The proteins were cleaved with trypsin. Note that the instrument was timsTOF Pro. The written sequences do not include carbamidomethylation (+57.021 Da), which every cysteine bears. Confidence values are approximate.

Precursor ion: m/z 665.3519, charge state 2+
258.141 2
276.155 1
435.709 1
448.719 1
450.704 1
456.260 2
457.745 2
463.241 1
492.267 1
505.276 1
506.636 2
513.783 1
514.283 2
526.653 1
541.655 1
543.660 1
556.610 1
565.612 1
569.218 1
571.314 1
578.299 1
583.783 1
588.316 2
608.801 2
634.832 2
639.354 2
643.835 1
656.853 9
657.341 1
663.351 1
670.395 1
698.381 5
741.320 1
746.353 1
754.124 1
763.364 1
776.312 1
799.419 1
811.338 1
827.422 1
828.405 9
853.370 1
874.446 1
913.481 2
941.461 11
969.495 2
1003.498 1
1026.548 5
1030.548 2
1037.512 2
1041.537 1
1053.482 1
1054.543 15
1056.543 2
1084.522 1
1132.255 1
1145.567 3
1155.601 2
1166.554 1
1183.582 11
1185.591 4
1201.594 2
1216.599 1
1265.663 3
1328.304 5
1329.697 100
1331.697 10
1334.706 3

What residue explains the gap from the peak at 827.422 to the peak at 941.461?
Gap 114.039: asparagine (N), residue mass 114.043.

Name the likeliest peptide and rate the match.
* IADRIEENLEK, 99%

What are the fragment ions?
precursor 1329.697 | b9 1054.543 | b8 941.461 | b10 1183.582 | b6 698.381 | a9 1026.548 | y9 1145.567 | y8 1030.548 | y10²⁺ 608.801 | b9-NH3 1037.512 | b4 456.260 | y2-H2O 258.141 | b10-NH3²⁺ 583.783 | y2 276.155 | y7 874.446 | b7 827.422 | b10-NH3 1166.554 | y10 1216.599